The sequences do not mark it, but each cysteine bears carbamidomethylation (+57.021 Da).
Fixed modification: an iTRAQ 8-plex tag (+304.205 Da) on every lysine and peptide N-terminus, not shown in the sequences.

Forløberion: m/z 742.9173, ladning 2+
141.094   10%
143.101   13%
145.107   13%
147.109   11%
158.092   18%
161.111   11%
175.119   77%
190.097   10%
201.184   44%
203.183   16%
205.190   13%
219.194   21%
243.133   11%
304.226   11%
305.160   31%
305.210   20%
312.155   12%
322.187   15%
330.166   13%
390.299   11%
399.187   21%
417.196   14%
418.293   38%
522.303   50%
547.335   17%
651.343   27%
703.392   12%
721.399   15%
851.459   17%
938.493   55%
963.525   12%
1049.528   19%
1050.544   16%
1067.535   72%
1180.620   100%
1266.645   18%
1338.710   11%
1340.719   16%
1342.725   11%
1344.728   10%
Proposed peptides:
- IESSIESLFR (0.99)
Formula: C59[13C]7H109N16[15N]O21
Calculated mass: 1483.8189 Da
Error: +0.8 ppm
Explained intensity: 61%
Backbone bonds with an ion: 9 of 9
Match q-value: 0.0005
Organism: Phaeodactylum tricornutum
Observed mass: 1483.820 Da
Ion assignments: y(1)-NH3 at 158.09, y(1) at 175.12, internal-IE at 243.13, y(2)-NH3 at 305.16, intact tag at 305.21, internal-SIE-H2O at 312.16, y(2) at 322.19, internal-SIE at 330.17, a(1) at 390.30, internal-ESSI at 417.20, b(1) at 418.29, y(4) at 522.30, b(2) at 547.34, y(5) at 651.34, b(4)-H2O at 703.39, b(4) at 721.40, y(7) at 851.46, y(8) at 938.49, b(6) at 963.53, y(9)-H2O at 1049.53, b(7) at 1050.54, y(9) at 1067.54

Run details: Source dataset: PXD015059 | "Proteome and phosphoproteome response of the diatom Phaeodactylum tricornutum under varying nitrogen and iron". The sample originates from Phaeodactylum tricornutum. Experimental condition: material: cells. Protease used: trypsin. The measurements were made on LTQ Orbitrap Velos.